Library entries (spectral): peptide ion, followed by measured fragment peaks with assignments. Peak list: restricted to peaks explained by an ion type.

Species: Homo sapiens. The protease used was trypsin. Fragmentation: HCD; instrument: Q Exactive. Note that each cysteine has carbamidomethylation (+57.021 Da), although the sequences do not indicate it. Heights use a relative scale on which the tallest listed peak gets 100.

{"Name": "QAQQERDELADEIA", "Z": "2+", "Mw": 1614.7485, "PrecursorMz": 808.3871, "peaks": {"101.0717": [28, "a_1+"],"102.0557": [34, "Imm-E"],"172.1085": [19, "a_2+"],"182.0928": [12, "b_2-H2O+"],"187.0719": [26, "internal-AD"],"200.1036": [28, "b_2+"],"203.1396": [49, "y_2+"],"215.1398": [11, "internal-EL-CO"],"217.0822": [9, "internal-DE-CO"],"243.1343": [9, "internal-EL"],"245.0775": [68, "internal-DE"],"300.1560": [14, "internal-LAD"],"311.1355": [20, "b_3-NH3+"],"316.1149": [35, "internal-ADE"],"328.1621": [16, "b_3+"],"358.1623": [15, "internal-DEL"],"429.1996": [20, "y_4-H2O+"],"484.2166": [9, "b_8-H2O++"],"484.7095": [22, "b_8-NH3++"],"493.2214": [20, "b_8++"],"540.7598": [16, "b_9-H2O++"],"541.2532": [24, "b_9-NH3++"],"549.7646": [23, "b_9++"],"576.2776": [14, "b_10-H2O++"],"576.7722": [19, "b_10-NH3++"],"585.2828": [20, "b_10++"],"633.7913": [96, "b_11-H2O++"],"642.7967": [70, "b_11++"],"698.3124": [100, "b_12-H2O++"],"700.3276": [9, "y_12-NH3++"],"707.3168": [38, "b_12++"],"754.8555": [13, "b_13-H2O++"],"799.3790": [21, "precursor-H2O++"],"968.4095": [46, "b_8-NH3+"],"985.4363": [24, "b_8+"],"1081.4971": [30, "b_9-NH3+"],"1098.5222": [26, "b_9+"],"1152.5328": [20, "b_10-NH3+"],"1169.5594": [25, "b_10+"],"1267.5635": [23, "b_11-NH3+"],"1284.5883": [29, "b_11+"],"1396.6047": [29, "b_12-NH3+"],"1413.6301": [45, "b_12+"]}}
Conf.: almost certain, 99%

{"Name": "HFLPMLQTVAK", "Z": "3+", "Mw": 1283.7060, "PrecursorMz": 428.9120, "peaks": {"101.0717": [16, "Imm-Q"],"104.0536": [16, "Imm-M"],"110.0719": [51, "Imm-H"],"120.0814": [100, "Imm-F"],"129.1028": [46, "y_1-H2O+"],"130.0868": [25, "y_1-NH3+"],"143.1184": [43, "internal-VA-CO"],"147.1132": [45, "y_1+"],"171.1135": [14, "internal-VA"],"200.1393": [12, "y_2-H2O+"],"201.1240": [23, "y_2-NH3+"],"218.1507": [30, "y_2+"],"242.1514": [9, "internal-LQ"],"257.1434": [7, "a_2+"],"285.1353": [36, "b_2+"],"317.2197": [12, "y_3+"],"380.2094": [40, "b_3-H2O+"],"398.2197": [69, "b_3+"],"400.2606": [13, "y_4-H2O+"],"418.2676": [22, "y_4+"],"495.2723": [8, "b_4+"],"528.3198": [8, "y_5-H2O+"],"529.2967": [30, "y_5-NH3+"],"546.3284": [16, "y_5+"],"626.3134": [27, "b_5+"],"659.4106": [15, "y_6+"]}}
Conf.: almost certain, 99%

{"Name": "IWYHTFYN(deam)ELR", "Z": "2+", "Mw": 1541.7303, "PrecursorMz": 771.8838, "peaks": {"110.0701": [100, "Imm-H"],"120.0796": [23, "Imm-F"],"136.0761": [39, "Imm-Y"],"175.1194": [31, "y_1+"],"288.2038": [40, "y_2+"],"417.2465": [84, "y_3+"],"532.2721": [32, "y_4+"],"540.7599": [17, "y_8++"],"600.2918": [24, "b_4+"],"762.8739": [16, "precursor-H2O++"],"842.4037": [22, "y_6+"],"943.4546": [55, "y_7+"],"1080.5133": [70, "y_8+"]}}
Conf.: highly likely, 90%

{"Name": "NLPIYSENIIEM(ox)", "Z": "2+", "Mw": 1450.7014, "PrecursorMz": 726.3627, "peaks": {"102.0556": [19, "Imm-E"],"136.0761": [99, "Imm-Y"],"166.0537": [89, "y_1+"],"200.1399": [88, "a_2+"],"228.1350": [36, "b_2+"],"277.0862": [100, "y_2-H2O+"],"295.0966": [42, "y_2+"],"325.1886": [30, "b_3+"],"374.2094": [13, "internal-PIY"],"408.1808": [16, "y_3+"],"444.2068": [11, "internal-SENI"],"704.3262": [28, "internal-PIYSEN"],"817.4118": [31, "b_7+"]}}
Conf.: almost certain, 99%